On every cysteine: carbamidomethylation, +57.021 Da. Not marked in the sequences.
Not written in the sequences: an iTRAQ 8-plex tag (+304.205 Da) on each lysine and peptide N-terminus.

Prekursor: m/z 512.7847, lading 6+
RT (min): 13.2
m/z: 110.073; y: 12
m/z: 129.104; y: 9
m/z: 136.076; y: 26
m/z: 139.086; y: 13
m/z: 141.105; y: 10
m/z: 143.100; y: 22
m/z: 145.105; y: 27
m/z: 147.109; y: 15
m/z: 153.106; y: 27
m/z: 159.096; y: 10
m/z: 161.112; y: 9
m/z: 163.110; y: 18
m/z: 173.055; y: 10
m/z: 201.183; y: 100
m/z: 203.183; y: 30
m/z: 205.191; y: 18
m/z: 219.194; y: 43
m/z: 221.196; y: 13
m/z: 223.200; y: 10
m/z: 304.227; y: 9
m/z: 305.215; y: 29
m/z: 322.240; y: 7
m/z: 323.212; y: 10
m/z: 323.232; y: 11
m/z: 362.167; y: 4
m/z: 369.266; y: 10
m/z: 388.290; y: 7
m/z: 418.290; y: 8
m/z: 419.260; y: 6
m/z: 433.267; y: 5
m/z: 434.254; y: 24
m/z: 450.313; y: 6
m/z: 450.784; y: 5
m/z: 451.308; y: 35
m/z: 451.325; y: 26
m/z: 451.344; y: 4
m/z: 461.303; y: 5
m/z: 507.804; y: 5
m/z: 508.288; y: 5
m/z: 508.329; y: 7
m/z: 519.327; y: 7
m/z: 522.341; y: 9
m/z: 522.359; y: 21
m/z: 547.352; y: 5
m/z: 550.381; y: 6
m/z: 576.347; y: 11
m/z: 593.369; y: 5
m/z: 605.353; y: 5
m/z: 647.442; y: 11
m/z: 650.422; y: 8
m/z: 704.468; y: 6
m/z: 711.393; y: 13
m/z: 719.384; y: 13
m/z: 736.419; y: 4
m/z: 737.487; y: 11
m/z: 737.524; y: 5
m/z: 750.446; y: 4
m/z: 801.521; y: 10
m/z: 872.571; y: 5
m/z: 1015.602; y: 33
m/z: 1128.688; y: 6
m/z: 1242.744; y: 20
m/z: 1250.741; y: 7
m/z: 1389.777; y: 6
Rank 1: KYDLNFKEENNNGAAK
Reliability: confident, 99%
PTMs: only the fixed ones
Molecular formula: C108[13C]28H219N35[15N]4O40
Calculated mass: 3070.7122 Da
Share of listed intensity explained: 25%
Order taken from the database: K7-N12
Matched peaks: b3 (1015.602); tag ion (305.215); y1 (451.325); immonium Y (136.076); y2 (522.359); b5 (1242.744); y3-NH3 (576.347); b1^2 (369.266); y4 (650.422); b6 (1389.777); b4 (1128.688); b3^2 (508.288); y3 (593.369); b1 (737.524); a2 (872.571); b2^2 (450.784)
Probably co-isolated: ELGDKVPGPVK/4 at m/z 513.57, with y2 (550.381); y3 (647.442); y4 (704.468); b4 (719.384); y5 (801.521)

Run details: Organism(s): Arachis hypogaea. Proteomic identification and quantitation of peanut shells under different treatment conditions. Samples were iTRAQ-labelled, pooled into two multiplexed sets, and each set was separated into high-pH reversed-phase fractions analysed by LC-MS/MS. Sample details: run type: fraction series; material: shell; extract: high-pH reversed-phase peptide fraction; itraq channels: mixed treatment conditions. Digested with trypsin. MS instrument: TripleTOF 5600.